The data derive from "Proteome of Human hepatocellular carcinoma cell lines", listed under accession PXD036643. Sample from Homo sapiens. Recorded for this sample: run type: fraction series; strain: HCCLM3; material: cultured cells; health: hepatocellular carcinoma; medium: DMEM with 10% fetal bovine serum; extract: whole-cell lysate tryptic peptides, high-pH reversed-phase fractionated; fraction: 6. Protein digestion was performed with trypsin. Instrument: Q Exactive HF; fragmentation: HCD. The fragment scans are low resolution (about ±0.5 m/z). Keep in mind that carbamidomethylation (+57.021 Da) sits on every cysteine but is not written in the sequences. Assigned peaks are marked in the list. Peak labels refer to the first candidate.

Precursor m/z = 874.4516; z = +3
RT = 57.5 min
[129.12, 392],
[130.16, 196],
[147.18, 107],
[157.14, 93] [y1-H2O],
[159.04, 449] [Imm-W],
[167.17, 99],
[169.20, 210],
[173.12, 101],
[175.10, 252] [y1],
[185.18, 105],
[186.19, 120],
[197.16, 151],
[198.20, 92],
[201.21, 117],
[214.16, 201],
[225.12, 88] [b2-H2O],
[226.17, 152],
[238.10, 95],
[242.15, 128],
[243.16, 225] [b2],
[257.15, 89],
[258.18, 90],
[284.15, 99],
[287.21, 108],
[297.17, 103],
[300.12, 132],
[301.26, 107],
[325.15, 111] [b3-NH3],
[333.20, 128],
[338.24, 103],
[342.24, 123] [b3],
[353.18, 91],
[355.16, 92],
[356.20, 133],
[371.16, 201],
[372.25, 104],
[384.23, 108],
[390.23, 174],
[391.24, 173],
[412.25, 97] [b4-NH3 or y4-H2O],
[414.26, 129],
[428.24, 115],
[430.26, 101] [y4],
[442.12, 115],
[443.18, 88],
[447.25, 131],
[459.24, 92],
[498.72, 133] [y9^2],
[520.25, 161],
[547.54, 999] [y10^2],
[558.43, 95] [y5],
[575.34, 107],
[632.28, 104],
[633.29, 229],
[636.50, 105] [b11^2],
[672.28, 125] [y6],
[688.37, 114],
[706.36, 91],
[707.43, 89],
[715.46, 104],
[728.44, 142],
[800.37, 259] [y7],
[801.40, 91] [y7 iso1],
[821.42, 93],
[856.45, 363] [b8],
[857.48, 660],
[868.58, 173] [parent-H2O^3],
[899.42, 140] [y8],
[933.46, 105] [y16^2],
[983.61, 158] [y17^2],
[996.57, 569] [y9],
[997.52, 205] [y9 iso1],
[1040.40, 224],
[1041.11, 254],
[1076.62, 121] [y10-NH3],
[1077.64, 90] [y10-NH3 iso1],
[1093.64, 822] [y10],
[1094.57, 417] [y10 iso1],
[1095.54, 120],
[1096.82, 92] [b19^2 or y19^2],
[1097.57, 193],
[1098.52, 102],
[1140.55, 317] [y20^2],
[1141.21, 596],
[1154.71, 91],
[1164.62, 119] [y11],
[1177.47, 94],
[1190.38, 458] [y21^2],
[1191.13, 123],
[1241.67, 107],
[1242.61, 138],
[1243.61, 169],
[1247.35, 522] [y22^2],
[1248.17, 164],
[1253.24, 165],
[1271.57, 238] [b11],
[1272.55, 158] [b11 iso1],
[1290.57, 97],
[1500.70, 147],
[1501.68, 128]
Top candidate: KNVSINTVTYEWAPPVQNQALAR with a sodium ion in place of a proton (+21.982 Da) (unlocalised)
Est. probability: 0.90
Runners-up: -
Protein match: Testin (TES, Q9UGI8)